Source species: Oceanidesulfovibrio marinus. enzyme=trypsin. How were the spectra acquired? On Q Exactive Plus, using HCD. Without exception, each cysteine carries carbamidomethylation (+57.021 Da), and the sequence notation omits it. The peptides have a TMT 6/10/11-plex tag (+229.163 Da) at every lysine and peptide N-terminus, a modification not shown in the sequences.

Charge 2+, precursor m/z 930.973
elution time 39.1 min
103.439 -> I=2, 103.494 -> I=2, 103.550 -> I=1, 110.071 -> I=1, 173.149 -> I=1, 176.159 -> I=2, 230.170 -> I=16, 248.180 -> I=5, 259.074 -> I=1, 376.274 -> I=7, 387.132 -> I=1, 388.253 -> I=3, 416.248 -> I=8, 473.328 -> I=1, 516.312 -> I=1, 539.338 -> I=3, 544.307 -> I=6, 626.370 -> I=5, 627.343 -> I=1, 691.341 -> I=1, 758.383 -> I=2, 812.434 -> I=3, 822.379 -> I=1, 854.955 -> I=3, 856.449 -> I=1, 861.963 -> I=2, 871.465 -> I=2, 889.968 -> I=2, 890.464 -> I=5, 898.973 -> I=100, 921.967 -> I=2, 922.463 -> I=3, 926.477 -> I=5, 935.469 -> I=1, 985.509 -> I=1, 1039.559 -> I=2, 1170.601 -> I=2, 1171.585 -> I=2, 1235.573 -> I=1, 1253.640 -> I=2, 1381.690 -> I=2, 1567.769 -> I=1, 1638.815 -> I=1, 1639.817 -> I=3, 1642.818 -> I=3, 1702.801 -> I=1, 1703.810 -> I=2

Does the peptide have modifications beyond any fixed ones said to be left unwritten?
Yes. Modification entry: oxidation on M3.

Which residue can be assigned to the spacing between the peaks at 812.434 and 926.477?
The residue matching the gap of 114.043 is asparagine (N), residue mass 114.043.

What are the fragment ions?
y1 = 376.274; y2 = 539.338; y3 = 626.370; y5 = 812.434; y6 = 926.477; y7 = 1039.559; y8 = 1170.601; b1 = 416.248; b2 = 544.307; b3 = 691.341; b4 = 822.379; b5 = 935.469; b8 = 1235.573; y9-CH4SO = 1253.640; y10-CH4SO = 1381.690; b3-CH4SO = 627.343; b4-CH4SO = 758.383; b5-CH4SO = 871.465; b6-CH4SO = 985.509; a1 = 388.253; a2 = 516.312; parent-CH4SO^2 = 898.973; parent-H2O^2 = 921.967; parent-NH3^2 = 922.463; intact tag = 230.170

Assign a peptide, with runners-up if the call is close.
  WQM[+15.9949]MINGESYK | 99%

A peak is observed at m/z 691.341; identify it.
The ion observed at m/z 691.341 is b3. It represents the first 3 residues (WQM), charge 1+.

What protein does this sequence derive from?
Adenylyl-sulfate reductase subunit alpha (DQK91_00230, A0A6P1ZPA3), residues 161 to 171.

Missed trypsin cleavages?
No missed cleavages.